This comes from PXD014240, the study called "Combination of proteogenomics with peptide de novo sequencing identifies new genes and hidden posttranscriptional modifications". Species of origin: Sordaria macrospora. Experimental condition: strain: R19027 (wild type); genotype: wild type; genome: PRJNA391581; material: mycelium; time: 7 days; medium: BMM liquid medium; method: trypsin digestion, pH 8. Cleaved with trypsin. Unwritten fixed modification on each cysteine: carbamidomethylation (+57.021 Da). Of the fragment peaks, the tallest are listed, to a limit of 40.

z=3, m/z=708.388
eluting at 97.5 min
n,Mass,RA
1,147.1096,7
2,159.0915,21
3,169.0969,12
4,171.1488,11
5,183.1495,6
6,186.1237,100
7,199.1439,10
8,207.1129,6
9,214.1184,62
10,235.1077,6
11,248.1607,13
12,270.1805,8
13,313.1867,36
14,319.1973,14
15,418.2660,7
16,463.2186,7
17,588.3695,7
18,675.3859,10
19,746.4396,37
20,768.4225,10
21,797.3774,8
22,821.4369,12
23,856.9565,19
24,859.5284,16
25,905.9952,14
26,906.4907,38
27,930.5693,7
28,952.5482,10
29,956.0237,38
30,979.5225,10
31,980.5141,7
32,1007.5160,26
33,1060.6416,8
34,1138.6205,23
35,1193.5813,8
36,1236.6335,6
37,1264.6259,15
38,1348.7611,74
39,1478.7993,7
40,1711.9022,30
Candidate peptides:
#1 NVVVAYEPIWAIGTGLVATK + a sodium ion in place of a proton (+21.982 Da) (site open) (90%)
From protein: Triosephosphate isomerase (SMACR_02004, A0A8S8ZJU5)
Species: Sordaria macrospora
Observed mass: 2122.142 Da
Labelled peaks: {"a2": 186.1237, "b2": 214.1184, "y8": 746.4396, "b3": 313.1867, "y16": 1711.9022, "b9": 1007.5160, "imm W": 159.0915, "y9": 859.5284, "b11": 1264.6259, "y3": 319.1973, "y17++": 905.9952, "y2": 248.1607, "int(VV-CO)": 171.1488, "int(VV)": 199.1439, "a9": 979.5225, "int(VVA)": 270.1805, "b7": 797.3774, "b10": 1193.5813, "y6": 588.3695, "y4": 418.2660, "y10": 930.5693, "int(AY)": 235.1077, "a11": 1236.6335, "int(AY-CO)": 207.1129}